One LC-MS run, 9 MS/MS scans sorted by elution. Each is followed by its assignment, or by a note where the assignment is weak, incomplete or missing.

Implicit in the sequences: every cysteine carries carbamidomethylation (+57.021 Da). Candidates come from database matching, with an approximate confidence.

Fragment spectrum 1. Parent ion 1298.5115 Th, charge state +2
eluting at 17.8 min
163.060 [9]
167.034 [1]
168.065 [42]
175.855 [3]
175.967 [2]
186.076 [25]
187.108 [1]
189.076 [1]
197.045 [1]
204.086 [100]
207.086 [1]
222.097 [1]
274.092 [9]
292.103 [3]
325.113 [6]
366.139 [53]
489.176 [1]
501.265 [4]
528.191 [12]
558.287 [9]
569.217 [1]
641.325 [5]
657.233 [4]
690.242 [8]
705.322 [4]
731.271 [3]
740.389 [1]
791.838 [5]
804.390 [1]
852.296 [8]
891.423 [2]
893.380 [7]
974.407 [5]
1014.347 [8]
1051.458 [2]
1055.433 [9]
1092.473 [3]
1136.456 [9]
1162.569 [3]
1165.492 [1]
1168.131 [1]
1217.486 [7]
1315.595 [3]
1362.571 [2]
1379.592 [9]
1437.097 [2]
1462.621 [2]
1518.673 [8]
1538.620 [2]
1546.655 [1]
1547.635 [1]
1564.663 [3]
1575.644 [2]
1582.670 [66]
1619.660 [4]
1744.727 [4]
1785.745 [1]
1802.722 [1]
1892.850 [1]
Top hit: DVNCSVM[+15.9949]GPQEK, glycosylated (about 1216 Da of glycan, composition uncertain)
Certainty: 0.90
Peak annotations:
168.065	HexNAc-2H2O
186.076	HexNAc-H2O
187.108	a2
204.086	HexNAc
366.139	HexHexNAc
489.176	b4
501.265	y4
528.191	Hex2HexNAc
558.287	y5
641.325	y6-CH4SO
705.322	y6
740.389	y7-CH4SO
791.838	Y1(2+)
804.390	y7
891.423	y8
893.380	Y2(2+)
974.407	Y3(2+)
1051.458	y9
1055.433	Y4(2+)
1136.456	Y5(2+)
1165.492	y10
1379.592	Y0
1582.670	Y1
1785.745	Y2

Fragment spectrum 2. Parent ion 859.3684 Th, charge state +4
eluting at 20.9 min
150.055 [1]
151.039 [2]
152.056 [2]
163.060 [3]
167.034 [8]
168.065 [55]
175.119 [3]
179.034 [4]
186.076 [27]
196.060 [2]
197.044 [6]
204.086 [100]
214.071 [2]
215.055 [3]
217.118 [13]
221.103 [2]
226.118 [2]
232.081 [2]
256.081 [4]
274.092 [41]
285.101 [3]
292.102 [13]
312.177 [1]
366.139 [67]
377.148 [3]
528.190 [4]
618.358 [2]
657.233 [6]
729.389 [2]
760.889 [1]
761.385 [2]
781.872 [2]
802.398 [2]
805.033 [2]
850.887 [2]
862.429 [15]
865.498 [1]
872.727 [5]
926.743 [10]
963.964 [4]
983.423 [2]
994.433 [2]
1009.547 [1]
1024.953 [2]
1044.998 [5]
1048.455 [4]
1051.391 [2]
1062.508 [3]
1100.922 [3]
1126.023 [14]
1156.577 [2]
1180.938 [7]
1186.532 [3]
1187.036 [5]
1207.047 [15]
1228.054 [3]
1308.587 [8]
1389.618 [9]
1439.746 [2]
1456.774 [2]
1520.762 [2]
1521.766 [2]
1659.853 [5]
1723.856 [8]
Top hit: M[+15.9949]HLN[+1913.6770]GSNVQVLHR
Certainty: 0.90
Molecular formula: C136H224N28O72S | Precursor mass error: -0.1 ppm
Peak annotations:
168.065	HexNAc-2H2O
175.119	y1
186.076	HexNAc-H2O
204.086	HexNAc
221.103	b2-CH4SO
274.092	NeuAc-H2O
285.101	b2
292.102	NeuAc
312.177	y2
366.139	HexHexNAc
377.148	b7-NH3(2+)
528.190	Hex2HexNAc
657.233	HexHexNAcNeuAc
760.889	Y0(2+)
761.385	Y0(2+) 13C
805.033	Y5(3+)
862.429	Y1(2+)
865.498	y7
963.964	Y2(2+)
1009.547	y9
1044.998	Y3(2+)
1126.023	Y4(2+)
1207.047	Y5(2+)
1520.762	Y0
1521.766	Y0 13C
1723.856	Y1

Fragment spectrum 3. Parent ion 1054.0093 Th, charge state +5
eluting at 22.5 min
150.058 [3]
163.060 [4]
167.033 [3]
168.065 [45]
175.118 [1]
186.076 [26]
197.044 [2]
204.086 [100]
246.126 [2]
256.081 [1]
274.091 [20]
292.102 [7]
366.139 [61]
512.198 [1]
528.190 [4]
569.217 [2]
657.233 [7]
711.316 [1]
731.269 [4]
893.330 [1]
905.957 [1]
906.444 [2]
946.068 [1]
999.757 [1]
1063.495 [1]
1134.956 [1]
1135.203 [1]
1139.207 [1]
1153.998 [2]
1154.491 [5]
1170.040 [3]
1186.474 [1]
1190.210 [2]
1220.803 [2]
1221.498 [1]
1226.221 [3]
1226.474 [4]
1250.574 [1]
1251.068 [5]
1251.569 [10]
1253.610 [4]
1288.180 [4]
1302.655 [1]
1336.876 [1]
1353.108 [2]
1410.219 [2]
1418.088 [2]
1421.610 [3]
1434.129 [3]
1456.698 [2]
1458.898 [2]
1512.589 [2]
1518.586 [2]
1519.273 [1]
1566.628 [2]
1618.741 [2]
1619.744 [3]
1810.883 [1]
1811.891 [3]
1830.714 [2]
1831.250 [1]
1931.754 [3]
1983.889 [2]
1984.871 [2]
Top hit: not identified

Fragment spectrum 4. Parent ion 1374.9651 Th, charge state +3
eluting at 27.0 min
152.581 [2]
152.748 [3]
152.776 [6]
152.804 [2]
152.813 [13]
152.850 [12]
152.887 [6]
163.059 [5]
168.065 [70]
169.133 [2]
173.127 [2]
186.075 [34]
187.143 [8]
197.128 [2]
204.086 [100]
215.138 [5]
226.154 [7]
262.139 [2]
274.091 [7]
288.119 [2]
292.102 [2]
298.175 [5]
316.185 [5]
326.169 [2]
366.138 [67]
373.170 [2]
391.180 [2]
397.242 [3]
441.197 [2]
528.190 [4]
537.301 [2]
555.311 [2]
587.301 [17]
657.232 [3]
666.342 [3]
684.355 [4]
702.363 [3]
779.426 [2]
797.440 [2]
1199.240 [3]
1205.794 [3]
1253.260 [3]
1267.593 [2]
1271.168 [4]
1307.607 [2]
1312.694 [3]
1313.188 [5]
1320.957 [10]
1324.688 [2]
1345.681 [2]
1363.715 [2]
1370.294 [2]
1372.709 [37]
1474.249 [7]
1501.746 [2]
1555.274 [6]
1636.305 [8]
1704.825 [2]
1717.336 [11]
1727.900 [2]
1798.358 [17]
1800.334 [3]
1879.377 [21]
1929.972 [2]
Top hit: TITVSAELPKPSISSN[+1581.5551]NSKPVEDK
Certainty: 0.90
Molecular formula: C169H284N32O85 | Precursor mass error: -3.6 ppm
Peak annotations:
168.065	HexNAc-2H2O
186.075	HexNAc-H2O
187.143	a2
197.128	b2-H2O
204.086	HexNAc
215.138	b2
226.154	PK internal
262.139	y2
288.119	SAE internal
298.175	b3-H2O
316.185	b3
326.169	PVE internal
366.138	HexHexNAc
373.170	y3-H2O
391.180	y3
397.242	b4-H2O
441.197	PVED internal
528.190	Hex2HexNAc
555.311	b6-H2O
587.301	y5
684.355	b7-H2O
702.363	b7
797.440	b8-H2O
1271.168	Y0(2+)
1372.709	Y1(2+)
1474.249	Y2(2+)
1501.746	y14
1555.274	Y3(2+)
1636.305	Y4(2+)
1717.336	Y5(2+)

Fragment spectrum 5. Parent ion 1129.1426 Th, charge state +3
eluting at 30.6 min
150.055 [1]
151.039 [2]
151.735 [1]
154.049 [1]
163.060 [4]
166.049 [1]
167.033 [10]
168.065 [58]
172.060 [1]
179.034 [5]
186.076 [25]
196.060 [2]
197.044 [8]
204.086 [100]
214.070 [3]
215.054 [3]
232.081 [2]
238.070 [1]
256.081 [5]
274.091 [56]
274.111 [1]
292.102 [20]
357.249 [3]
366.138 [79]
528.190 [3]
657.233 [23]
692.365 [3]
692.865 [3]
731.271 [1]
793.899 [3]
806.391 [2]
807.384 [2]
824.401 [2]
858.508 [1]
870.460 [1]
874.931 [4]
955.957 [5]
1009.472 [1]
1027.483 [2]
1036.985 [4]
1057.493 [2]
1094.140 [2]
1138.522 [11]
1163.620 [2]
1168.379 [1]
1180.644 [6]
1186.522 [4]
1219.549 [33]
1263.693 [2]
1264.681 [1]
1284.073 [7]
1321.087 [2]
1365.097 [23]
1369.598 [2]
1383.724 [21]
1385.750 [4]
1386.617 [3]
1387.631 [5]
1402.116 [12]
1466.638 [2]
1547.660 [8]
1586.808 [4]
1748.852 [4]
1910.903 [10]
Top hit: HAN[+2204.7724]WTLTPLK
Certainty: 0.90
Molecular formula: C139H221N21O75 | Precursor mass error: -1.9 ppm
Peak annotations:
168.065	HexNAc-2H2O
186.076	HexNAc-H2O
204.086	HexNAc
274.091	NeuAc-H2O
292.102	NeuAc
357.249	y3
366.138	HexHexNAc
528.190	Hex2HexNAc
657.233	HexHexNAcNeuAc
692.365	Y1(2+)
692.865	Y1(2+) 13C
793.899	Y2(2+)
806.391	b7-H2O
807.384	b7-NH3
824.401	b7
858.508	y7
874.931	Y3(2+)
955.957	Y4(2+)
1036.985	Y5(2+)
1180.644	Y0
1383.724	Y1
1586.808	Y2
1748.852	Y3
1910.903	Y4

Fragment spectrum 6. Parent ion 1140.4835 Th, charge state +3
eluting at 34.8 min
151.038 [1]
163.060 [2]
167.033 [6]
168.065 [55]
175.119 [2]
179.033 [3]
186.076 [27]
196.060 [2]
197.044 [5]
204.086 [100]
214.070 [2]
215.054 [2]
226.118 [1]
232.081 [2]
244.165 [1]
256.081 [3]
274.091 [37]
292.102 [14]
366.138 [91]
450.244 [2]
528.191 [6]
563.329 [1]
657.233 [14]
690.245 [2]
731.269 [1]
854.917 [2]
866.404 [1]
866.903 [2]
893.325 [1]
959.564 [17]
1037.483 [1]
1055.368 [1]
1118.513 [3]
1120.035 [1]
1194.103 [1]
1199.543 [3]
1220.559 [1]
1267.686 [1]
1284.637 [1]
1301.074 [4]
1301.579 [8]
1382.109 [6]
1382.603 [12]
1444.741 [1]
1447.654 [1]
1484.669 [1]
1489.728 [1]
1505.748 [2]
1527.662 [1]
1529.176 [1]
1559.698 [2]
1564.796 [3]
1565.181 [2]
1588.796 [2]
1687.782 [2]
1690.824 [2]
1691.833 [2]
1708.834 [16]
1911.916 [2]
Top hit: EN[+1913.6770]TSDPSLVIAFGR
Certainty: 0.90
Molecular formula: C138H223N23O76 | Precursor mass error: -0.2 ppm
Peak annotations:
168.065	HexNAc-2H2O
175.119	y1
186.076	HexNAc-H2O
204.086	HexNAc
274.091	NeuAc-H2O
292.102	NeuAc
366.138	HexHexNAc
450.244	y4
528.191	Hex2HexNAc
563.329	y5
657.233	HexHexNAcNeuAc
854.917	Y1(2+)
959.564	y9
1037.483	Y3(2+)
1118.513	Y4(2+)
1199.543	Y5(2+)
1505.748	Y0
1708.834	Y1
1911.916	Y2

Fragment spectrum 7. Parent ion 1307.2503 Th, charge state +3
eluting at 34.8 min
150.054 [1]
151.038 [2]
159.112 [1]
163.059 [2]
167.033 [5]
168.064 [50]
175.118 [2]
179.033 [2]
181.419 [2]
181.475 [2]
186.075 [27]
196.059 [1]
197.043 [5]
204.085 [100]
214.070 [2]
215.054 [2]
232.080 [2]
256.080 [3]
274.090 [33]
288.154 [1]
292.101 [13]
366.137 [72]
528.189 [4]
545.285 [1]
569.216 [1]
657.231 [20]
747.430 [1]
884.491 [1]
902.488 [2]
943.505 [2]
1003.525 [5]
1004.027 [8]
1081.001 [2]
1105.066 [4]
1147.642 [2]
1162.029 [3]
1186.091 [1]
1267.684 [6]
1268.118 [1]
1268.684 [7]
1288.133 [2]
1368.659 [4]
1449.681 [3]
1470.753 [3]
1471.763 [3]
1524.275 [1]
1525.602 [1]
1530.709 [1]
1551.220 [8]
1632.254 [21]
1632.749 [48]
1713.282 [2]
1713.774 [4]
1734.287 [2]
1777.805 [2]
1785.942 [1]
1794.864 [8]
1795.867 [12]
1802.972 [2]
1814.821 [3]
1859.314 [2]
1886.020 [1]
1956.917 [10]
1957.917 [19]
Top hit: SVTLQIYN[+2116.7564]HSLTLSAR
Certainty: 0.90
Molecular formula: C160H263N29O83 | Precursor mass error: +1.0 ppm
Peak annotations:
159.112	a2
168.064	HexNAc-2H2O
175.118	y1
186.075	HexNAc-H2O
204.085	HexNAc
274.090	NeuAc-H2O
288.154	b3
292.101	NeuAc
366.137	HexHexNAc
528.189	Hex2HexNAc
657.231	HexHexNAcNeuAc
747.430	y7
884.491	y8
1003.525	Y1(2+)
1004.027	Y1(2+) 13C
1105.066	Y2(2+)
1186.091	Y3(2+)
1802.972	Y0

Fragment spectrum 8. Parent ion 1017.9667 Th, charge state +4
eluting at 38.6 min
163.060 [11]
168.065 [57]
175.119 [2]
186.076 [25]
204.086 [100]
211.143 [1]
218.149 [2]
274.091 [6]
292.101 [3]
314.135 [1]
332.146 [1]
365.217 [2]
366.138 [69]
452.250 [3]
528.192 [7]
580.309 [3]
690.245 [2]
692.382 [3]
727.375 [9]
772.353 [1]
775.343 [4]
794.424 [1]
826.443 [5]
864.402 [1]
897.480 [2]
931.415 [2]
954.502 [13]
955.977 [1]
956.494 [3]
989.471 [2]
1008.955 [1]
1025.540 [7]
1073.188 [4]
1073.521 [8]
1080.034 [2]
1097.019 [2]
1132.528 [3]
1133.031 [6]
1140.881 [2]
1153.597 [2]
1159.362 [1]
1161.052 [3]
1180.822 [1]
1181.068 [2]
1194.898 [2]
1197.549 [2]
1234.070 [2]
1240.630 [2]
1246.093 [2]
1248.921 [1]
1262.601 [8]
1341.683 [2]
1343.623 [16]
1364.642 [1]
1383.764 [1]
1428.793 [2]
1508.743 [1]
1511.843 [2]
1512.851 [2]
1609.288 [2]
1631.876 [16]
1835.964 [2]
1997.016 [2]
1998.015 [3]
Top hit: GHHVSQEPWNSSITLTSQAGAVFQSFAK, glycosylated (about 1054 Da of glycan, composition uncertain)
Certainty: 0.90
Peak annotations:
168.065	HexNAc-2H2O
186.076	HexNAc-H2O
204.086	HexNAc
218.149	y2
314.135	b3-H2O
332.146	b3
365.217	y3
366.138	HexHexNAc
452.250	y4
528.192	Hex2HexNAc
580.309	y5
727.375	y6
772.353	b14-NH3(2+)
775.343	b7
826.443	y7
897.480	y8
954.502	y9
1025.540	y10
1073.188	Y1(3+)
1073.521	Y1(3+) 13C
1140.881	Y2(3+)
1153.597	y11
1194.898	Y3(3+)
1240.630	y12
1248.921	Y4(3+)
1341.683	y13
1609.288	Y1(2+)

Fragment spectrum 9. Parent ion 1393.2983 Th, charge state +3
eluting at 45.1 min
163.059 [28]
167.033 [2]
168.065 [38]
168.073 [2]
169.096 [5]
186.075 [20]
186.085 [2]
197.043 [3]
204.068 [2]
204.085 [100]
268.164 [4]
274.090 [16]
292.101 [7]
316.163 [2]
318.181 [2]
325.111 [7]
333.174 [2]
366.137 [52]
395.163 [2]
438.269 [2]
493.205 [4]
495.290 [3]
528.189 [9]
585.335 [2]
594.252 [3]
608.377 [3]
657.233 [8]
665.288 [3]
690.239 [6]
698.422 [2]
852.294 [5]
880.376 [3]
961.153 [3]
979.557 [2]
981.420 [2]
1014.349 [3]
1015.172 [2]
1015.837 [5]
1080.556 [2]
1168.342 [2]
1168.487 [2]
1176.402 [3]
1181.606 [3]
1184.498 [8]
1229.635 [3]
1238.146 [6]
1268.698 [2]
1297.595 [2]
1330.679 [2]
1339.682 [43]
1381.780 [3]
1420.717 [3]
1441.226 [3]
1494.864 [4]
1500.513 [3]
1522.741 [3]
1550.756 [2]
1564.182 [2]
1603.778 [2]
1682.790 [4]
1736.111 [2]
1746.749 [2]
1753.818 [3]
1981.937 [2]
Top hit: GLFPAVLNLASNALITTNATCGEK, glycosylated (about 1703 Da of glycan, composition uncertain)
Certainty: 0.90
Peak annotations:
168.065	HexNAc-2H2O
169.096	PA internal
186.075	HexNAc-H2O
186.085	NA internal
204.085	HexNAc
268.164	PAV internal
316.163	FPA internal
318.181	b3
333.174	y3
366.137	HexHexNAc
493.205	y4
495.290	PAVLN internal
528.189	Hex2HexNAc
585.335	b6
594.252	y5
608.377	PAVLNL internal
665.288	y6
698.422	b7
880.376	y8
961.153	Y2(3+)
979.557	b10-NH3
981.420	y9
1015.172	Y3(3+)
1238.146	Y0(2+)
1268.698	b13
1339.682	Y1(2+)
1381.780	b14
1441.226	Y2(2+)
1494.864	b15
1550.756	y15

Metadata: Proteins were proteolysed with trypsin. Precursors were fragmented using HCD.